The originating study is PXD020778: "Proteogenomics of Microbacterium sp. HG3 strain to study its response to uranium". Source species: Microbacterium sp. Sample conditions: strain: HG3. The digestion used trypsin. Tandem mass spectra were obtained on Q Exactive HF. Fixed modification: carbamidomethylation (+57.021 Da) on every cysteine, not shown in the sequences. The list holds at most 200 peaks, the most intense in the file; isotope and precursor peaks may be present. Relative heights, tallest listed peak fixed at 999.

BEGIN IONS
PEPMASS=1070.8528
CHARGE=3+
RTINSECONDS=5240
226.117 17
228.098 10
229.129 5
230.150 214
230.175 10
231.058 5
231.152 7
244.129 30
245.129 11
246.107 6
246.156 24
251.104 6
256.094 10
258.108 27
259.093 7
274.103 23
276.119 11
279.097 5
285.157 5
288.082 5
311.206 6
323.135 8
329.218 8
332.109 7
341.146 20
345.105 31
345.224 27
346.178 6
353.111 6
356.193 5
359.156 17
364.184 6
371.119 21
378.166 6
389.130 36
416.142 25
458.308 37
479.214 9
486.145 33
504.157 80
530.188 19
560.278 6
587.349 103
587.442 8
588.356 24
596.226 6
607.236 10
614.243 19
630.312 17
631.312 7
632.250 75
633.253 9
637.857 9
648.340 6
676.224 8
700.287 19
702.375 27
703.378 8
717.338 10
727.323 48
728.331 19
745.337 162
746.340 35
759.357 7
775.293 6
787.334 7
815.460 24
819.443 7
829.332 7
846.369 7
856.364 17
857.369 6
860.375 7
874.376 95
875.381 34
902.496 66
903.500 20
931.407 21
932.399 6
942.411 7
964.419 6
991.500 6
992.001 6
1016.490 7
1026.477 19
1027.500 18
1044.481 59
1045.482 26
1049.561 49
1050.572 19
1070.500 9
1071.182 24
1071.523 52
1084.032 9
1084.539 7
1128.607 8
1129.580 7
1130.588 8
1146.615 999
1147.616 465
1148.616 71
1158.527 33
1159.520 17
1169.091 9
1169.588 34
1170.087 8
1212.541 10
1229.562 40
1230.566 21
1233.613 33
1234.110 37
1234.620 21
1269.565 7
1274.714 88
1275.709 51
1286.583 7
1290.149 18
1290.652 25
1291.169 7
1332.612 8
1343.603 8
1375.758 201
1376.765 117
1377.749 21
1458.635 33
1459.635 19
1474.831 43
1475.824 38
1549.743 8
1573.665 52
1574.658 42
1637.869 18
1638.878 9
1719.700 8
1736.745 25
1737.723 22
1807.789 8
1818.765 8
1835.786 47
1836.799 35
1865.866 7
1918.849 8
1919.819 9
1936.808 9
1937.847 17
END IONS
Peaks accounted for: 246.156 y2 +AR | 345.224 y3 +V | 458.308 y4 +I | 587.349 y5 +E | 702.375 y6 +D | 815.460 y7 +L | 902.496 y8 +S | 1049.561 y9 +F | 1146.615 y10 +P | 1274.714 y11 +K | 637.857 y11++ | 1375.758 y12 +T | 1474.831 y13 +V | 1637.869 y14 +Y | 819.443 y14++ | 991.500 y18++ | 1084.032 y20++ +NA | 1169.091 y22++ +GL | 1233.613 y23++ +E | 1290.149 y24++ +I | 274.103 b3 +DGT | 389.130 b4 +D | 504.157 b5 +D | 632.250 b6 +K | 745.337 b7 +I | 874.376 b8 +E | 931.407 b9 +G | 1044.481 b10 +L | 1158.527 b11 +N | 1229.562 b12 +A | 1286.583 b13 +G | 1343.603 b14 +G | 1458.635 b15 +D | 1573.665 b16 +D | 787.334 b16++ | 1736.745 b17 +Y | 1835.786 b18 +V | 229.129 y2-NH3 | 1128.607 y10-H2O | 1129.580 y10-NH3 | 256.094 b3-H2O | 371.119 b4-H2O | 486.145 b5-H2O | 614.243 b6-H2O | 727.323 b7-H2O | 856.364 b8-H2O | 1026.477 b10-H2O | 1212.541 b12-NH3 | 1269.565 b13-NH3 | 1719.700 b17-NH3 | 1818.765 b18-NH3 | 1918.849 b19-H2O | 1919.819 b19-NH3 | 246.107 a3 | 717.338 a7 | 1016.490 a10 | 1807.789 a18 | 230.150 internal TK | 244.129 internal DK | 245.129 internal PF | 251.104 internal DY-CO | 279.097 internal DY | 285.157 internal GLN | 288.082 internal GDD | 311.206 internal VTK-H2O | 329.218 internal VTK | 332.109 internal TDD | 345.105 internal GGDD | 346.178 internal YVT-H2O | 356.193 internal GLNA | 359.156 internal DDK | 364.184 internal YVT | 378.166 internal DYV | 479.214 internal DYVT | 231.152 internal TK isotope | 588.356 y5 isotope | 633.253 b6 isotope | 703.378 y6 isotope | 728.331 b7-H2O isotope | 746.340 b7 isotope | 857.369 b8-H2O isotope | 875.381 b8 isotope | 903.500 y8 isotope | 992.001 y18++ isotope | 1045.482 b10 isotope | 1050.572 y9 isotope | 1084.539 y20++ isotope | 1130.588 y10-NH3 isotope | 1147.616 y10 isotope | 1148.616 y10 2nd isotope | 1159.520 b11 isotope | 1230.566 b12 isotope | 1234.110 y23++ isotope | 1234.620 y23++ 2nd isotope | 1275.709 y11 isotope | 1290.652 y24++ isotope | 1376.765 y12 isotope | 1459.635 b15 isotope | 1475.824 y13 isotope | 1574.658 b16 isotope | 1638.878 y14 isotope | 1836.799 b18 isotope
Likeliest peptide: DGTDDKIEGLNAGGDDYVTKPFSLDEIVAR
Confidence: secure, 99%
Molecular formula: C138H216N36O52; Theoretical neutral mass: 3209.5364 Da; Backbone bonds with an ion: 26 of 29; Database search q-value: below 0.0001; Neutral mass: 3209.537 Da